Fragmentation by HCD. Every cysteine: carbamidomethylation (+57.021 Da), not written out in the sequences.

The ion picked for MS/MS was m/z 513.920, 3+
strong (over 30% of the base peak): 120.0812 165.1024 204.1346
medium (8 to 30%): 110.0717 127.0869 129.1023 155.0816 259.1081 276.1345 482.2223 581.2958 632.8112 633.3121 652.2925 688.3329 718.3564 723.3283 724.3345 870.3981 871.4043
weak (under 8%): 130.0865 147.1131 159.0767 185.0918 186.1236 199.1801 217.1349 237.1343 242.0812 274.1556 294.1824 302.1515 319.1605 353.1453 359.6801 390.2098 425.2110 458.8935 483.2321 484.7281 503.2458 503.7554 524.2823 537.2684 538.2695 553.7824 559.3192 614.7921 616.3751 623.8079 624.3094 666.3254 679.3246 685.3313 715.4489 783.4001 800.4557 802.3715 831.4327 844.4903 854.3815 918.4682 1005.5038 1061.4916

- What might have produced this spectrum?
  #1 FQTGTSSLHVYDGK (confidence 99%)

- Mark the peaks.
  147.1131 y(1)+ | 204.1346 y(2)+ | 319.1605 y(3)+ | 482.2223 y(4)+ | 581.2958 y(5)+ | 718.3564 y(6)+ | 359.6801 y(6)++ | 831.4327 y(7)+ | 918.4682 y(8)+ | 1005.5038 y(9)+ | 503.2458 y(9)++ | 553.7824 y(10)++ | 632.8112 y(12)++ | 276.1345 b(2)+ | 129.1023 y(1)-H2O+ | 130.0865 y(1)-NH3+ | 186.1236 y(2)-H2O+ | 623.8079 y(12)-H2O++ | 624.3094 y(12)-NH3++ | 688.3329 y(13)-NH3++ | 259.1081 b(2)-NH3+ | 159.0767 int. TG | 237.1343 int. HV | 110.0717 imm H | 120.0812 imm F | 633.3121 y(12)++ iso1

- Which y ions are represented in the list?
  y1, y2, y3, y4, y5, y6, y7, y8, y9, y10 and y12.